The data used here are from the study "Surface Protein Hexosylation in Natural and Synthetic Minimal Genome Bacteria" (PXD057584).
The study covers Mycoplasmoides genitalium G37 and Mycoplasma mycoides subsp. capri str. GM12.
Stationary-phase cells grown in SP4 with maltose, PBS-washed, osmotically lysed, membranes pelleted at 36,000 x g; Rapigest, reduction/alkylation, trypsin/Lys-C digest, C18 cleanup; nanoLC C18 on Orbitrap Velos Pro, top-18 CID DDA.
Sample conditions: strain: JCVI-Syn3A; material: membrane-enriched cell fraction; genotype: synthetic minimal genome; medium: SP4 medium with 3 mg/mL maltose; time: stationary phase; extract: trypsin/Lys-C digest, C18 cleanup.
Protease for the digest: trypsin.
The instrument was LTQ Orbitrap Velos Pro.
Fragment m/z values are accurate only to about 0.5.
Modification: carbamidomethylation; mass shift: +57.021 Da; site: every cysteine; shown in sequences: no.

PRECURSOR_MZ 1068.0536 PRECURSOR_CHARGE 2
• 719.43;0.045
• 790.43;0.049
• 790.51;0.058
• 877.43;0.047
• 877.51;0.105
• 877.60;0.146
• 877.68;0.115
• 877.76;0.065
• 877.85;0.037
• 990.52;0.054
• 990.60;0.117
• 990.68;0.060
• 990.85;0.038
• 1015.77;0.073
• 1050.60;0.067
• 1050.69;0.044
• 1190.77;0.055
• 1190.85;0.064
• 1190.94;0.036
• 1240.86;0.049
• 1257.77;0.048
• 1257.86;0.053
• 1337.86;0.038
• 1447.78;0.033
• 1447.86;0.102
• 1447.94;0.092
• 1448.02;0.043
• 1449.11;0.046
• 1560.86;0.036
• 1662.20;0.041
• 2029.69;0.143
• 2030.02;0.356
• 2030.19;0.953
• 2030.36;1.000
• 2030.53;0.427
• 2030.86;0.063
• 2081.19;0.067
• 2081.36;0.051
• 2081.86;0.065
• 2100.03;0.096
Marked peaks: y7 at 719.43, y8 at 790.51, y9 at 877.60, y10 at 990.60, y12 at 1190.85, y14 at 1447.86, b10-NH3 at 1015.77, b12-H2O at 1240.86
Candidates:
  TDSGLTIEQSLISATATIGEK (prob. 90%)
Theoretical neutral mass: 2134.1005 Da
Precursor error: -3.7 ppm
Cleavages seen: 6 of 20
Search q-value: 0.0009
Protein match: Elongation factor Ts (tsf, P61335)
Residues: 115-135